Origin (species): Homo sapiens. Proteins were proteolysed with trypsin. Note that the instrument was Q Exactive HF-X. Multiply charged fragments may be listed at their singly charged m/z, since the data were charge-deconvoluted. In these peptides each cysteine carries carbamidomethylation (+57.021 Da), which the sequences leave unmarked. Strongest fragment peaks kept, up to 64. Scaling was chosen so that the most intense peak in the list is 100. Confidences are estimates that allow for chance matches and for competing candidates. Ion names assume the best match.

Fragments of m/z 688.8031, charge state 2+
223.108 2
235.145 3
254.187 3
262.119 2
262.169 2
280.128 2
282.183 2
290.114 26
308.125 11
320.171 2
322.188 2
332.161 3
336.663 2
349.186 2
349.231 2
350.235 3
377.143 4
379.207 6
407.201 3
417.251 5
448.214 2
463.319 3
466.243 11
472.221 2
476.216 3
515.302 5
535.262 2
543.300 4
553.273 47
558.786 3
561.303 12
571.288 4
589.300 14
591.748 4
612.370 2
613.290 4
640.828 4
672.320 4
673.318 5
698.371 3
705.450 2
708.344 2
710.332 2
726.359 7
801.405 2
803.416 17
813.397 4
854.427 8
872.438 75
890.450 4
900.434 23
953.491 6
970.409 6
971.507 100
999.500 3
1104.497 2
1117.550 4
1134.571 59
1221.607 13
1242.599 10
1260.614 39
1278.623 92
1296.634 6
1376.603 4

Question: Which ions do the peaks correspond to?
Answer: 322.188 is y2 +FR | 379.207 is y3 +G | 466.243 is y4 +S | 553.273 is y5 +S | 803.416 is y7 +IH | 970.409 is y8 +S[Phospho] | 308.125 is b3 +GSY | 535.262 is y5-H2O | 672.320 is y6-H2O | 336.663 is y6-H2O(2+) | 872.438 is y8-H3PO4 | 971.507 is y9-H3PO4 | 1134.571 is y10-H3PO4 | 1221.607 is y11-H3PO4 | 290.114 is b3-H2O | 476.216 is b5-H3PO4 | 589.300 is b6-H3PO4 | 726.359 is b7-H3PO4 | 813.397 is b8-H3PO4 | 407.201 is b8-H3PO4(2+) | 280.128 is a3 | 1376.603 is precursor

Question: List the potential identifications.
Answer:
1) GSYVS[Phospho]IHSSGFR - 99%